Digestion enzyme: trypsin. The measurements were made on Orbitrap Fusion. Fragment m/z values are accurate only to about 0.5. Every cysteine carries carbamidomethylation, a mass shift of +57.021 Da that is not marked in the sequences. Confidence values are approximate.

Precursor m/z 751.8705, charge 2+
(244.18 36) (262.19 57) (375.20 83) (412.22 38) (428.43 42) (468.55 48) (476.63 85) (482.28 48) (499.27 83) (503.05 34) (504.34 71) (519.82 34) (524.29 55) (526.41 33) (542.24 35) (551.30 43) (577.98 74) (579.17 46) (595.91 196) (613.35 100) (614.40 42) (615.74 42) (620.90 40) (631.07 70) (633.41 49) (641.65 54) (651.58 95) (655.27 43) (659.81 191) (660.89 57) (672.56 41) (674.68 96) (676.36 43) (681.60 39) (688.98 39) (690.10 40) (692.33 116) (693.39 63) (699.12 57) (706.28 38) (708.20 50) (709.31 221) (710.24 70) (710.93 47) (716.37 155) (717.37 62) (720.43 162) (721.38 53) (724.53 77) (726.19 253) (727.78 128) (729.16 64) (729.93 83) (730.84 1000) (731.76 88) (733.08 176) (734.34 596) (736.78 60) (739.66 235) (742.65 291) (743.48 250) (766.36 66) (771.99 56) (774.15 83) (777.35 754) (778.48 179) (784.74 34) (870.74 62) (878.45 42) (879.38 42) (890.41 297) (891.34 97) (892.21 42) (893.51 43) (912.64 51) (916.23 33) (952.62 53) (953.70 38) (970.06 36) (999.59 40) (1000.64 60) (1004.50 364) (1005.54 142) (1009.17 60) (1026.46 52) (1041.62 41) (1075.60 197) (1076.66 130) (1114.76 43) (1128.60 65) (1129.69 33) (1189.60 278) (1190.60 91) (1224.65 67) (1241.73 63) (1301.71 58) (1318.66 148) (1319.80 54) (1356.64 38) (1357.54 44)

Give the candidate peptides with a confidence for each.
ALENANLGSEELDK (confidence 0.99)

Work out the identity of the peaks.
777.35  y7
1004.50  y9
890.41  y8
1189.60  y11
709.31  b7-NH3
1075.60  y10
659.81  y12 2+
778.48  y7 13C
720.43  y6
716.37  y13 2+
1318.66  y12
1005.54  y9 13C
1076.66  y10 13C
613.35  b6
891.34  y8 13C
1190.60  y11 13C
499.27  b5
375.20  y3
504.34  y4
710.24  b7-NH3 13C
1224.65  b12-NH3
766.36  b8-NH3
1128.60  b11
1241.73  b12
262.19  y2
1319.80  y12 13C
721.38  y6 13C
633.41  y5
482.28  b5-NH3
614.40  b6 13C
999.59  b10
1356.64  b13
244.18  y2-H2O
1129.69  b11 13C